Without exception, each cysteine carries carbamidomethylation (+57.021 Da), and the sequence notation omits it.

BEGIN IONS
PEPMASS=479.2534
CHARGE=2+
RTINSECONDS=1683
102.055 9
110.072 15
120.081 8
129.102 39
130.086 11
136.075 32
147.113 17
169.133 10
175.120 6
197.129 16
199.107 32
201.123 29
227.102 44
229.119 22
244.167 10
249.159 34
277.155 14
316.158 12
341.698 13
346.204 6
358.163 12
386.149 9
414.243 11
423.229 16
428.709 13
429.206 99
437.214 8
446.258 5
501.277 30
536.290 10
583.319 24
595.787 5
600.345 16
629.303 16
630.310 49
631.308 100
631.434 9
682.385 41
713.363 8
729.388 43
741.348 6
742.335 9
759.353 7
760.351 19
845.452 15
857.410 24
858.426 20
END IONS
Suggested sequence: VEEVSPAAR [99%]
Modified residues: none
Formula: C40H68N12O15
Mass error: -0.5 ppm
Explained intensity: 22%
Assigned peaks: Imm-E at 102.055; y1 at 175.120; a2 at 201.123; b2 at 229.119; b3 at 358.163; y4 at 414.243; y5 at 501.277; y6-NH3 at 583.319; y6 at 600.345; y7 at 729.388; y8 at 858.426
Likely interfering peptide: LYVHEAVK, 2+, precursor 479.77. Ions: y1 at 147.113; b2 at 277.155; y4 at 446.258; y6 at 682.385; b6 at 713.363; y7 at 845.452

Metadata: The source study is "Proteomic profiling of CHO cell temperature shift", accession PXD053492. Sample origin: Cricetulus griseus. Experimental condition: strain: CHO-K1 (monoclonal antibody producing); material: cells; medium: SFM-II; treatment: 37 °C (no shift). The enzyme used for digestion was trypsin. MS2 spectra: HCD, acquired on Orbitrap Eclipse.